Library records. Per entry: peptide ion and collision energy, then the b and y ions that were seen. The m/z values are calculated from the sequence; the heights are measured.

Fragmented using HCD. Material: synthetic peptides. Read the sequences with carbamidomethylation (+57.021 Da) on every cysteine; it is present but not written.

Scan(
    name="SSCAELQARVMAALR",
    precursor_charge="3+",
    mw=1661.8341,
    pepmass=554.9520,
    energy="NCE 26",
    mz_values=np.array([175.07,175.12,335.10,406.14,408.75,430.28,444.27,502.23,508.30,561.32,564.84,629.36,660.39,664.88,744.89,788.41]),
    intensity_values=np.array([12,6,5,2,2,1,5,1,13,2,37,61,2,100,89,5]),
    ann=["b2","y1","b3","b4","y7^2","y4","y8^2","b9^2","y9^2","y5","y10^2","y11^2","y6","y12^2","y13^2","y14^2"]
)

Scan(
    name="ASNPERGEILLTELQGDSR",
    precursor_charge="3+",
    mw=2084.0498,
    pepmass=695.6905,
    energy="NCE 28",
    mz_values=np.array([159.08,175.12,262.15,273.12,338.17,377.18,421.19,434.20,453.22,477.74,509.76,534.28,562.26,590.82,641.34,655.32,675.34,705.86,804.38,841.38,854.95,905.43,906.98,954.46,964.00,1007.51,1018.52,1067.55,1131.60,1180.63,1281.68,1410.72,1523.81]),
    intensity_values=np.array([3,5,44,2,3,7,5,49,5,22,5,35,69,17,16,2,71,10,46,24,2,100,30,56,9,2,35,77,7,35,6,10,2]),
    ann=["b2","y1","y2","b3","y6^2","y3","b8^2","y4","y8^2","b9^2","y9^2","b10^2","y5","b11^2","b12^2","b6","y6","b13^2","y7","b8","b16^2","y8","y16^2","b9","y17^2","y18^2","y9","b10","y10","b11","b12","b13","b14"]
)

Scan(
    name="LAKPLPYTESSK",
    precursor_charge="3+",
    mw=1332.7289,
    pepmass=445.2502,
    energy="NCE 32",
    mz_values=np.array([147.11,185.13,205.64,234.14,262.18,276.14,310.71,313.22,321.18,406.20,410.28,450.22,462.74,511.26,523.36,551.27,575.31,610.83,620.41,714.33,783.48,811.38,924.47,1021.52]),
    intensity_values=np.array([28,16,2,26,2,3,26,5,58,28,22,32,2,3,56,100,5,2,6,55,6,66,6,31]),
    ann=["y1","b2","b4^2","y2","b5^2","y5^2","b6^2","b3","y3","y7^2","b4","y4","y8^2","y9^2","b5","y5","y10^2","y11^2","b6","y6","b7","y7","y8","y9"]
)

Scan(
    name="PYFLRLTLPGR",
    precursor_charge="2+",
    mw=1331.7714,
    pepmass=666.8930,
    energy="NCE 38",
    mz_values=np.array([175.12,232.14,261.12,329.19,339.19,395.73,406.76,408.19,442.28,446.26,463.30,521.28,536.83,543.32,618.37,656.41,677.38,790.46,812.51,891.51,925.59,1004.59,1072.66,1158.67]),
    intensity_values=np.array([81,6,100,59,3,2,5,55,23,8,11,7,17,39,13,71,23,5,1,22,1,41,3,21]),
    ann=["y1","y2","b2","y3","b5^2","b6^2","y7^2","b3","y4","b7^2","y8^2","b4","y9^2","y5","y10^2","y6","b5","b6","y7","b7","y8","b8","y9","b10"]
)

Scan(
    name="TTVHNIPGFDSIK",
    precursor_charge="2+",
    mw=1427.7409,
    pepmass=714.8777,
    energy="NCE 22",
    mz_values=np.array([147.11,203.10,260.20,347.23,439.23,553.27,564.30,585.28,613.83,664.35,666.35,666.36,763.40,763.41,876.48,967.50,990.53,1082.53,1127.58,1169.56,1282.64]),
    intensity_values=np.array([12,4,5,13,25,26,81,3,40,5,81,81,100,100,19,4,35,9,12,4,8]),
    ann=["y1","b2","y2","y3","b4","b5","y10^2","b11^2","y11^2","y12^2","y6","b6","y7","b7","y8","b9","y9","b10","y10","b11","b12"]
)

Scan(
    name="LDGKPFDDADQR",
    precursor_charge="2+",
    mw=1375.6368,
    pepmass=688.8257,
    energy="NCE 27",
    mz_values=np.array([175.12,229.12,286.14,303.18,360.15,414.23,418.20,482.21,489.24,511.29,546.26,574.77,604.27,632.28,719.30,773.38,866.36,888.41,963.42,1074.47,1148.53]),
    intensity_values=np.array([4,4,3,33,1,8,1,11,6,1,4,21,5,6,4,2,4,3,100,13,1]),
    ann=["y1","b2","b3","y2","y6^2","b4","y3","y8^2","y4","b5","y9^2","y10^2","y5","y11^2","y6","b7","y7","b8","y8","b10","y10"]
)

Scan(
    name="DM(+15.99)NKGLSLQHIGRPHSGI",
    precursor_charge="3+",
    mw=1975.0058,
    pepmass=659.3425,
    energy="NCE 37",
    mz_values=np.array([132.10,189.12,263.07,276.16,377.11,413.21,418.74,487.27,510.27,551.30,570.78,607.84,666.37,675.31,707.90,723.39,736.41,762.35,800.46,836.47,857.48,875.43,973.53,1003.49,1101.59,1214.68,1301.71]),
    intensity_values=np.array([6,4,21,3,4,4,2,24,17,3,3,4,5,4,4,100,29,7,10,67,9,4,47,6,10,2,3]),
    ann=["y1","y2","b2","y3","b3","y4","y8^2","y9^2","y5","y10^2","b10^2","y11^2","y6","b6","y13^2","y7","y14^2","b7","y15^2","y8","y16^2","b8","y9","b9","y10","y11","y12"]
)

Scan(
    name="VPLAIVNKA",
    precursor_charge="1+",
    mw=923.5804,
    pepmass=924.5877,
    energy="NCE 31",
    mz_values=np.array([197.13,218.15,310.21,332.19,381.25,431.26,494.33,544.35,593.40,615.38,707.45,825.52]),
    intensity_values=np.array([8,8,12,16,92,15,100,11,38,9,18,10]),
    ann=["b2","y2","b3","y3","b4","y4","b5","y5","b6","y6","b7","y8"]
)

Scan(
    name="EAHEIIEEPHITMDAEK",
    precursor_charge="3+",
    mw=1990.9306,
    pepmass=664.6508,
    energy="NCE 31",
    mz_values=np.array([147.11,201.09,276.16,338.15,347.19,467.19,472.73,521.26,580.27,585.78,593.28,650.30,693.36,694.31,706.84,763.38,807.39,822.40,823.38,827.90,858.90,896.43,923.42,944.45,951.44,1041.50,1048.49,1170.55,1299.59]),
    intensity_values=np.array([33,3,10,38,31,36,31,100,25,8,27,13,15,51,28,26,51,14,29,32,9,13,4,13,29,33,3,9,4]),
    ann=["y1","b2","y2","b3","y3","b4","y8^2","y9^2","b5","y10^2","b10^2","y11^2","b6","y6","y12^2","y13^2","y7","b7","b14^2","y14^2","b15^2","y15^2","b16^2","y8","b8","y9","b9","y10","y11"]
)

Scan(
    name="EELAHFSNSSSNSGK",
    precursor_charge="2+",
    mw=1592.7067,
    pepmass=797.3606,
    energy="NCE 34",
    mz_values=np.array([147.11,204.13,259.09,291.17,372.18,405.21,443.21,492.24,576.26,579.27,580.27,611.78,666.31,668.32,724.31,727.34,732.84,780.35,814.37,867.38,928.42,1014.45,1015.45,1102.48,1151.51,1222.54,1303.55,1335.63,1390.59]),
    intensity_values=np.array([18,35,64,46,34,20,9,20,81,17,46,18,21,19,4,26,6,29,9,91,5,100,40,2,48,17,5,2,2]),
    ann=["y1","y2","b2","y3","b3","y4","b4","y5","y11^2","y6","b5","y12^2","y7","y13^2","b14^2","b6","y14^2","y8","b7","y9","b8","y10","b9","b10","y11","y12","b12","y13","b13"]
)

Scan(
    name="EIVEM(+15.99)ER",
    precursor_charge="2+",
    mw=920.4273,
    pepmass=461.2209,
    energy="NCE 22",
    mz_values=np.array([175.12,243.13,290.62,304.16,340.16,342.20,396.70,451.20,471.24,580.24,679.31]),
    intensity_values=np.array([4,24,6,11,75,3,4,30,1,100,89]),
    ann=["y1","b2","y4^2","y2","y5^2","b3","y6^2","y3","b4","y4","y5"]
)

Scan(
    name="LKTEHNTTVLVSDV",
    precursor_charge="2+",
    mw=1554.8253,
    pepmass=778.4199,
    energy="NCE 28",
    mz_values=np.array([118.09,233.11,242.19,320.15,419.21,463.24,512.77,532.30,569.32,609.34,618.85,662.37,719.88,723.38,824.43,925.47,1024.54,1137.63,1236.69,1323.73,1438.75]),
    intensity_values=np.array([14,37,7,34,12,11,71,8,100,10,47,11,16,7,6,14,54,63,31,4,3]),
    ann=["y1","y2","b2","y3","y4","b8^2","b9^2","y5","b10^2","b5","b11^2","b12^2","b13^2","b6","b7","b8","b9","b10","b11","b12","b13"]
)

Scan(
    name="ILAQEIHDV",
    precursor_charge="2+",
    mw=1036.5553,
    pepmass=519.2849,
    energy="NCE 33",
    mz_values=np.array([118.09,227.18,233.11,298.21,370.17,370.68,406.20,426.27,460.75,462.74,483.26,555.31,612.30,740.36,811.39,924.48]),
    intensity_values=np.array([3,54,3,5,100,2,2,1,1,2,20,4,19,14,87,25]),
    ann=["y1","b2","y2","b3","y3","y6^2","y7^2","b4","b8^2","y8^2","y4","b5","y5","y6","y7","y8"]
)